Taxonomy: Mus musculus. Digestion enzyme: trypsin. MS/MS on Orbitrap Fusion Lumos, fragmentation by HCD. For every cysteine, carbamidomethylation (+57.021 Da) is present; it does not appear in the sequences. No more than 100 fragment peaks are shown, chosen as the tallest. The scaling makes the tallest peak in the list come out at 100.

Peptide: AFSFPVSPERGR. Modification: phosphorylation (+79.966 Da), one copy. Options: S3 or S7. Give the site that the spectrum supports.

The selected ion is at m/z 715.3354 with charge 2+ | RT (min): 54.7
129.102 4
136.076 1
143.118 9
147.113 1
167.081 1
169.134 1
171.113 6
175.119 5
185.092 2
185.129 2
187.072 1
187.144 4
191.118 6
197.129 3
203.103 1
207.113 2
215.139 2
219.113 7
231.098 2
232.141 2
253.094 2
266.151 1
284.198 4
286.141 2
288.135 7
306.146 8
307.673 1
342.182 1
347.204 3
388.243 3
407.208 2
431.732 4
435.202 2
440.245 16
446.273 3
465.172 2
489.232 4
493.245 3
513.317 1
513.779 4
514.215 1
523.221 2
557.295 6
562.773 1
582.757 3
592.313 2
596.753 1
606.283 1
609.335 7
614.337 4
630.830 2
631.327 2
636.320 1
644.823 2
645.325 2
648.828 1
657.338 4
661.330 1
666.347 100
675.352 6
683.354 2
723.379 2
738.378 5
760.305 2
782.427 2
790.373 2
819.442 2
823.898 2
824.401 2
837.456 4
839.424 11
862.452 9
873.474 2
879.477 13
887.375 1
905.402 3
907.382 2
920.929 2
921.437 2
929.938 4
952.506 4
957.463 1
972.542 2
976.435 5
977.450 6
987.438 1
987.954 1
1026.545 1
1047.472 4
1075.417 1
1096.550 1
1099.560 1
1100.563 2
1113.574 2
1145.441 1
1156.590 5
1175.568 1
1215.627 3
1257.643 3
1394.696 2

S7 is the modified position, so the peptide reads AFSFPVS[+79.9663]PERGR. Judged by b3+ at 306.146, y8++ at 489.232 and y8+ at 977.450, the fit is to S7 and not to S3.

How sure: near certain, 99%
Explained peaks: y1+ = 175.119 | y2+ = 232.141 | y3+ = 388.243 | y5+ = 614.337 | y8+ = 977.450 | y8++ = 489.232 | y10++ = 606.283 | b2+ = 219.113 | b3+ = 306.146 | y6-H3PO4+ = 683.354 | y6-H3PO4++ = 342.182 | y7-H3PO4+ = 782.427 | y8-H3PO4+ = 879.477 | y8-H3PO4++ = 440.245 | y9-H3PO4+ = 1026.545 | y9-H3PO4++ = 513.779 | y10-H3PO4+ = 1113.574 | y10-H3PO4++ = 557.295 | y11-H3PO4++ = 630.830 | b3-H2O+ = 288.135 | b4-H2O+ = 435.202 | b6-H2O+ = 631.327 | b10-H3PO4+ = 1100.563 | a2+ = 191.118 | prec-H3PO4++ = 666.347 | internal PV-CO = 169.134 | internal PV = 197.129